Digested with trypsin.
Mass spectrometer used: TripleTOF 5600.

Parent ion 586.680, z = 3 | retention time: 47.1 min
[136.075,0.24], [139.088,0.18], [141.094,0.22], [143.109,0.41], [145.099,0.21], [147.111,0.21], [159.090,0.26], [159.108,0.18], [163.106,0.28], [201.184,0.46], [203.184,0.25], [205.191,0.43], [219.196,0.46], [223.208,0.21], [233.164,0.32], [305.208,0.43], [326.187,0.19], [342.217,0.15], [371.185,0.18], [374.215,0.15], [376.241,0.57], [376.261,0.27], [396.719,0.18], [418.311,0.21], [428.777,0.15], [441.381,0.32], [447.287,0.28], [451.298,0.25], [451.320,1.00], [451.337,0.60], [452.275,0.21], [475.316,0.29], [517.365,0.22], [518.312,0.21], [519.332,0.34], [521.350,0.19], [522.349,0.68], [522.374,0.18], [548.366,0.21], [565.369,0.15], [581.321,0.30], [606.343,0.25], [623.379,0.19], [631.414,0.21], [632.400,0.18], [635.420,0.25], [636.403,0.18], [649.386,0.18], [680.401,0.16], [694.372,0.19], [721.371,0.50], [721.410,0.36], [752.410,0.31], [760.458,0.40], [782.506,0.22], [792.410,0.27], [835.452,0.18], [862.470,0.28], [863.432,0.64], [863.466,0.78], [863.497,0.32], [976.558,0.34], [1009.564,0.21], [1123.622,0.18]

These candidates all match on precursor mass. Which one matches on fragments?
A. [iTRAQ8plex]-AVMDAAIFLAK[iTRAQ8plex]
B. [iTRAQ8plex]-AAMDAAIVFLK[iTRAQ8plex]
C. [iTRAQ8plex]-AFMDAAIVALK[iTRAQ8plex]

Pick A, [iTRAQ8plex]-AVMDAAIFLAK[iTRAQ8plex]. Count the b and y ions that match: 10 for A, 2 for B and 2 for C.

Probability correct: 99%
Ion assignments: 451.320: y1, 475.316: b2, 519.332: y7²⁺, 522.349: y2, 721.371: b4, 782.506: y4, 792.410: b5, 863.466: b6, 976.558: b7, 1123.622: b8